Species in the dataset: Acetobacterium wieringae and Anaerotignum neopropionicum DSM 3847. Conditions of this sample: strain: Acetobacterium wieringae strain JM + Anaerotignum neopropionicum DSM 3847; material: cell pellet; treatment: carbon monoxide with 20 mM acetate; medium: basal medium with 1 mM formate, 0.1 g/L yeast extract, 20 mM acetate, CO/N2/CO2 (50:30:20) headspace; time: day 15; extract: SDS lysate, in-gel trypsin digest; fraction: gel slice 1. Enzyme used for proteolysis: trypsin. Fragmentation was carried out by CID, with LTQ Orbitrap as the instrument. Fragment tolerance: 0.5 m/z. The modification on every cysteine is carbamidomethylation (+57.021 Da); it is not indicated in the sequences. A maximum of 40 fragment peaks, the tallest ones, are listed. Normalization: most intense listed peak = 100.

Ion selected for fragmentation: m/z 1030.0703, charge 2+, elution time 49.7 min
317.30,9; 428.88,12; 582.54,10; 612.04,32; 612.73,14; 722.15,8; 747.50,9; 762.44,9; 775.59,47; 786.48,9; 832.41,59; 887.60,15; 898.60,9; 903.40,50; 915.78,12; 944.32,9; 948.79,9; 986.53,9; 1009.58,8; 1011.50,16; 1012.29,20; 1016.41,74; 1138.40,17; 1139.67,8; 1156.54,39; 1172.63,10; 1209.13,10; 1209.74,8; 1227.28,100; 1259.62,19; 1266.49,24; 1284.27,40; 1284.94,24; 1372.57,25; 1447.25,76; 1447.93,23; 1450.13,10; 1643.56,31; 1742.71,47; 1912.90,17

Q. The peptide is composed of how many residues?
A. The peptide has 20 residues.

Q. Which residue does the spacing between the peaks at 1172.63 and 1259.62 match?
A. The gap is 86.99, which matches serine (S), residue mass 87.03.

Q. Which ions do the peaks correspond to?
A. 1227.28 (b12), 1016.41 (y10), 832.41 (y8), 903.40 (y9), 1742.71 (b17), 775.59 (y7), 1284.27 (b13), 1156.54 (b11), 612.04 (y6), 1643.56 (b16), 1372.57 (y14), 1266.49 (b13-H2O), 1259.62 (y13), 1138.40 (b11-H2O), 1912.90 (b19), 887.60 (b8), 1172.63 (y12), 317.30 (y3), 944.32 (b9)

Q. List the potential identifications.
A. {"GLQECVLSGVLAGYPVVGLK": "near certain"}

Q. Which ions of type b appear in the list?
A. b8, b9, b11, b12, b13, b16, b17 and b19.

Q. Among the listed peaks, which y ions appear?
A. y3, y6, y7, y8, y9, y10, y12, y13 and y14.

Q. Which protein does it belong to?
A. Elongation factor G (fusA_1, A0A136WF04, Anaerotignum neopropionicum), residues 540 to 559.